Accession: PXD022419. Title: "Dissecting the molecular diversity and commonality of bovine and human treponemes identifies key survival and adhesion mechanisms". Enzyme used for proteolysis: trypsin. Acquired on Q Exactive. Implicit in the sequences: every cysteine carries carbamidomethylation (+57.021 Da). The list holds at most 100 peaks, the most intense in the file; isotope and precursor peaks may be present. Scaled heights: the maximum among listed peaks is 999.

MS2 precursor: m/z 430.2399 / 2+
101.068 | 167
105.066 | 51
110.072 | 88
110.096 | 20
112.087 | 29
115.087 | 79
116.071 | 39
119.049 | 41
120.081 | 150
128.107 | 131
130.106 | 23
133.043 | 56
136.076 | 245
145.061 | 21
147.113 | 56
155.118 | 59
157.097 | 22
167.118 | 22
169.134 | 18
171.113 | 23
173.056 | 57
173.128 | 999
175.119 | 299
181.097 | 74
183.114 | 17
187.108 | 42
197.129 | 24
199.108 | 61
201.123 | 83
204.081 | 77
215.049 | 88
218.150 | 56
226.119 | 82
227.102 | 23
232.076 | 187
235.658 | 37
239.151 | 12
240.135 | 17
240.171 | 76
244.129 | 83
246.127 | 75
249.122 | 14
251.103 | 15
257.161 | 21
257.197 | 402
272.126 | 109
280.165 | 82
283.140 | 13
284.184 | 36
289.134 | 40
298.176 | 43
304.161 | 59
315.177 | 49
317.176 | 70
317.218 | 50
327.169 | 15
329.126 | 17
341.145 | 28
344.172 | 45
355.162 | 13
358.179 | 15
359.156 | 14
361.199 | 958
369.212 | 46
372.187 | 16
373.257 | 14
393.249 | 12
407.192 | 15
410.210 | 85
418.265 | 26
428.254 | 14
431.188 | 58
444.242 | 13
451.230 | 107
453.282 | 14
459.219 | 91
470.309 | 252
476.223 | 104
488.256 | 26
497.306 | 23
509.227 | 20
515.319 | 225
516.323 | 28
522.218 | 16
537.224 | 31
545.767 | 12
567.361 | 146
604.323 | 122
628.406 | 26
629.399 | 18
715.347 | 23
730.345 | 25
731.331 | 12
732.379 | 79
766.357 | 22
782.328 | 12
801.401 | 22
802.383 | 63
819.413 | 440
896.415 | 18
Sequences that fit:
1) ACIPTVAK (prob. 0.90)
PTMs: only the fixed ones
Monoisotopic mass: 858.4633 Da
Error: +2.2 ppm
Observed mass: 858.465 Da
Order not fixed by the main ion series: A1-C2
Peak assignments: 147.113 is y1; 218.150 is y2; 317.218 is y3; 418.265 is y4; 515.319 is y5; 628.406 is y6; 232.076 is b2; 201.123 is y2-NH3; 497.306 is y5-H2O; 204.081 is a2; 133.043 is imm(C(cam)); 516.323 is y5 13C
Looks chimeric with: TVDGVSQKDWR, charge 3, m/z 430.89; its peaks: 175.119 is y1; 361.199 is y2; 476.223 is y3; 604.323 is y4; 732.379 is y5; 819.413 is y6